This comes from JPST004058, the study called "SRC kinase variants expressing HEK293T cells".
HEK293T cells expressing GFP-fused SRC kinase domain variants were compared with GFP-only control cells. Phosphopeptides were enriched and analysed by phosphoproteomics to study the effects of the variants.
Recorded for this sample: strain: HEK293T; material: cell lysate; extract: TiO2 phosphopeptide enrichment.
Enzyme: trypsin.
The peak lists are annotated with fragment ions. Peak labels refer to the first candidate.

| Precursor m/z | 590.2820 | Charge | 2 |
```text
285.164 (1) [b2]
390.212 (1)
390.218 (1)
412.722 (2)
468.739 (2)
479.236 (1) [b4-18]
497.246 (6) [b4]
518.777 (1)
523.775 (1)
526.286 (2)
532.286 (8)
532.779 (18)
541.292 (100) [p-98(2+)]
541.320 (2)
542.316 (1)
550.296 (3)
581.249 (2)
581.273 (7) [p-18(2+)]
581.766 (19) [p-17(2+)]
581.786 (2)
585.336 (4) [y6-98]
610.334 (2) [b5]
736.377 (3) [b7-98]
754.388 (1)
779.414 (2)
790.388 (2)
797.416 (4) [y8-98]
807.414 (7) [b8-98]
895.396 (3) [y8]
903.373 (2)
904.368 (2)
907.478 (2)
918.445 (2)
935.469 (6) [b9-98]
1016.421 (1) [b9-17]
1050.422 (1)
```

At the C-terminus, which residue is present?
Lysine, K.

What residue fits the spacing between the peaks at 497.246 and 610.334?
A difference of 113.088 is observed; it matches leucine or isoleucine (L/I), residue mass 113.084.

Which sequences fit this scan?
QRPDLGS[+79.9663]AQK (99%)

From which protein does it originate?
DNA replication licensing factor MCM4 (MCM4, P33991), residues 114 to 123.

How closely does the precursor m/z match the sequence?
theoretical_mz=590.2795; error=+4.2 ppm.

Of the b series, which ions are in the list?
b2, b4 and b5.

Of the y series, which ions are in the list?
y8.